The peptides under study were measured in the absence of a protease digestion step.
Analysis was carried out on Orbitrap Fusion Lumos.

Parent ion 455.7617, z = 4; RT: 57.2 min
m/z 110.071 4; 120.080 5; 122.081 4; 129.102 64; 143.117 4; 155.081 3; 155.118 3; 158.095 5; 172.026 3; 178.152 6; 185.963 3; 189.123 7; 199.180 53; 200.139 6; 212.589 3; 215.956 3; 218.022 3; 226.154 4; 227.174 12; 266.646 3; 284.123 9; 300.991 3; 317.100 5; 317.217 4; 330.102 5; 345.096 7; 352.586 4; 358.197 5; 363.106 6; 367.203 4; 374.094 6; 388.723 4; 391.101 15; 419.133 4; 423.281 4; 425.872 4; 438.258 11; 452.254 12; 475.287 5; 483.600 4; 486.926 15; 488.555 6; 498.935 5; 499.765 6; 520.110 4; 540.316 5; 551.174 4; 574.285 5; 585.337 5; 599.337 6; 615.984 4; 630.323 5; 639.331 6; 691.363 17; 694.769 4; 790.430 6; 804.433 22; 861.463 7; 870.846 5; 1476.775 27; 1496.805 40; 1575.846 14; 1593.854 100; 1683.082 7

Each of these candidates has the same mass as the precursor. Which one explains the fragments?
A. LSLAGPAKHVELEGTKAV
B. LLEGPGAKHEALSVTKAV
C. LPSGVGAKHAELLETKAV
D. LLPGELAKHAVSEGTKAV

D, namely LLPGELAKHAVSEGTKAV.

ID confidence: 0.99
Identified fragments:
  110.071 Imm-H
  155.081 PG internal
  189.123 y2
  199.180 a2
  200.139 AK internal
  227.174 b2
  284.123 PGE internal
  317.217 y3
  475.287 y5
  499.765 y10^2
  599.337 y12^2
  691.363 y7
  790.430 y8
  861.463 y9
  1496.805 y15
  1575.846 y16-H2O
  1593.854 y16